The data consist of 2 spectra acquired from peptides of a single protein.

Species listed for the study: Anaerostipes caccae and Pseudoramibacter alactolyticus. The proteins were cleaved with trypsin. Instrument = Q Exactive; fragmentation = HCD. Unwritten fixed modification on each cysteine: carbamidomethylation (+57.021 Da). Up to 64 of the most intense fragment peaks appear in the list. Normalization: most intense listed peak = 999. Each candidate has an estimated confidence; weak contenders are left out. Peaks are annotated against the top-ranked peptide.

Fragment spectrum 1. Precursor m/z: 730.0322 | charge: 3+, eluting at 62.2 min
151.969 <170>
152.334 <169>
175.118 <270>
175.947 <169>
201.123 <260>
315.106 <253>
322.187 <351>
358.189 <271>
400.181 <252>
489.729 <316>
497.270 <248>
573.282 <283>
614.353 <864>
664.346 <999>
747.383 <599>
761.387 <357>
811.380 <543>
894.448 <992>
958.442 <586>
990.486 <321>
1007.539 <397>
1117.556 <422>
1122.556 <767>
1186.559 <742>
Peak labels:
  664.35 y5
  894.45 y7-CH4SO
  614.35 b6
  1122.56 y9-CH4SO
  1186.56 y9
  747.38 y6-CH4SO
  958.44 y7
  811.38 y6
  1117.56 b10
  761.39 b7
  322.19 y2
  175.12 y1
  497.27 b5-H2O
Likeliest peptide: KESVAVM(ox)LQDLFM(ox)NEVFR
P(correct): 99%
Could also be: none

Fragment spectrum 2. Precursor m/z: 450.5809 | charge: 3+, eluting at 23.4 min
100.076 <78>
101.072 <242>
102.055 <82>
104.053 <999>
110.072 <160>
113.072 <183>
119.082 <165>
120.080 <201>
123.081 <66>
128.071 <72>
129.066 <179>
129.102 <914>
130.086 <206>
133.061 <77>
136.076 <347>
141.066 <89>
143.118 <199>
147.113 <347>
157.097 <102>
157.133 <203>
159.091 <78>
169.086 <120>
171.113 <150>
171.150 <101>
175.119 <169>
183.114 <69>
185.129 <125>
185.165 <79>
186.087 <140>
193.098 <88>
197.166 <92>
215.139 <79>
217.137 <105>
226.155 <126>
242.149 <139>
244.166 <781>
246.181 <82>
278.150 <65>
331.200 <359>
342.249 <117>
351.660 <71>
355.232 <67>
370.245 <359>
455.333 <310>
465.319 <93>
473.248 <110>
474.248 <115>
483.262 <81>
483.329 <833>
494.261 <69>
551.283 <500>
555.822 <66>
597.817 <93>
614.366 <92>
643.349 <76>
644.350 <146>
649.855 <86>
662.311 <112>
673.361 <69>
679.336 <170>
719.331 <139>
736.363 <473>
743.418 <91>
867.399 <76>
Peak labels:
  104.05 imm(M)
  129.10 y1-H2O
  483.33 b5
  244.17 y2
  551.28 y5
  736.36 y7
  331.20 y3
  370.25 b4
  147.11 y1
  136.08 imm(Y)
  455.33 a5
  101.07 imm(Q)
  130.09 y1-NH3
  120.08 b3-H2O++
  143.12 int(GL-CO)
  129.07 int(AG)
  679.34 y6
  171.11 int(GL)
  186.09 int(GQ)
  719.33 y7-NH3
  242.15 int(AGL)
  226.16 y2-H2O
  342.25 a4
  662.31 y6-NH3
  157.10 y3-H2O++
  465.32 b5-H2O
  614.37 b6
  867.40 y8
  494.26 y4
  183.11 b2-NH3
  355.23 int(AGLL)
Likeliest peptide: KAGLLMGQGYSPK
P(correct): 99%
Could also be: none

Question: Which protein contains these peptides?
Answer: Glycerol-3-phosphate dehydrogenase [NAD(P)+] (gpsA, B0MEA8, Anaerostipes caccae).

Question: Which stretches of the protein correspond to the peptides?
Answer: KESVAVMLQDLFMNEVFR (155-172), KAGLLMGQGYSPK (256-268).

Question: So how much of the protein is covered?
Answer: 31 of 338 residues; coverage 9%.